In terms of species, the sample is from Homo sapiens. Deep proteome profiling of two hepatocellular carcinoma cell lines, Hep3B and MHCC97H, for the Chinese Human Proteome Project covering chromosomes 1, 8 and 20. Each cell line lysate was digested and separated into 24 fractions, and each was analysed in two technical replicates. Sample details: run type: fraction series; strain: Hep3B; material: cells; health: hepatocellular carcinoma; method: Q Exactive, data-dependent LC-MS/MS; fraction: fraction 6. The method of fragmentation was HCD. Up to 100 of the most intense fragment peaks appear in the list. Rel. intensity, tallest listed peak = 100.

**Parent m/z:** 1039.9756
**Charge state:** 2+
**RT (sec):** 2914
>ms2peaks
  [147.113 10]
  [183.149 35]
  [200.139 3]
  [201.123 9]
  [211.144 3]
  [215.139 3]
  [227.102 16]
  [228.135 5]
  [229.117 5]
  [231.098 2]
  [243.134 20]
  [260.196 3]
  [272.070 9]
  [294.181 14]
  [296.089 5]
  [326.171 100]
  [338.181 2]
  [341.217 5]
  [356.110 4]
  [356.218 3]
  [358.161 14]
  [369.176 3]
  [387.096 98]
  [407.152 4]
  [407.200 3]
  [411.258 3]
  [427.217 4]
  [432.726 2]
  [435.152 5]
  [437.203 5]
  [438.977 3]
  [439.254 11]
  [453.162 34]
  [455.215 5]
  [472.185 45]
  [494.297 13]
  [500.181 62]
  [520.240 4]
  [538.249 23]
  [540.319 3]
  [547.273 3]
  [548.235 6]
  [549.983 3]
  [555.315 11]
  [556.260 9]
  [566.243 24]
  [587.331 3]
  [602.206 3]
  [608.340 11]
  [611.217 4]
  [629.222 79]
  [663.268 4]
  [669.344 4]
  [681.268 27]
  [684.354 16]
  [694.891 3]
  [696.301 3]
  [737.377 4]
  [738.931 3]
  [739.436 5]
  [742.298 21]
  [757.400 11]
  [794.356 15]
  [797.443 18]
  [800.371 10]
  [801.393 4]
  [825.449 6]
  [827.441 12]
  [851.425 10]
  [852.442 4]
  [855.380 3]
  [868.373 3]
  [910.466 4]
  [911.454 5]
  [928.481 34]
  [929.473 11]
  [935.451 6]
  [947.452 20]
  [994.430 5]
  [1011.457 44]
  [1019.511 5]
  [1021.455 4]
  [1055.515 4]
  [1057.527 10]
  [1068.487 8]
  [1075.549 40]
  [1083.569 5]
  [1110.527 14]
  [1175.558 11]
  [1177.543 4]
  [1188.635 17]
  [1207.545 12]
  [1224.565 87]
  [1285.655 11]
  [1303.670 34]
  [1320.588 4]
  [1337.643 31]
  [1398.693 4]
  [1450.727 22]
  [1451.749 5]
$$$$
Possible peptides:
* [Gln->pyro-Glu]-QC[Carbamidomethyl]DLELINVC[Carbamidomethyl]NENSLFK | 99%
Mods: cyclisation to pyroglutamate on the N-terminus, carbamidomethylation on C2 and carbamidomethylation on C10; Calculated monoisotopic mass: 2077.9449 Da; Mass error: -4.0 ppm; Intensity explained: 48%; Bond coverage: 14 of 16; Protein's organism: Homo sapiens; Order taken from the database: Q1-C2, S14-L15
What each peak is:
y1+	147.113
int. IN-CO	200.139
int. SL	201.123
int. LE-CO	215.139
int. IN	228.135
int. DL	229.117
int. LE	243.134
b2+	272.070
y2+	294.181
int. LIN	341.217
int. LEL	356.218
int. DLE	358.161
b3+	387.096
a4+	472.185
y4+	494.297
b4+	500.181
y5+	608.340
b5-H2O+	611.217
b5+	629.222
y6+	737.377
b6+	742.298
y7+	851.425
b7+	855.380
y8-NH3+	994.430
y8+	1011.457
b9+	1068.487
y9+	1110.527
y10-NH3+	1207.545
y10+	1224.565
y11+	1337.643
y12+	1450.727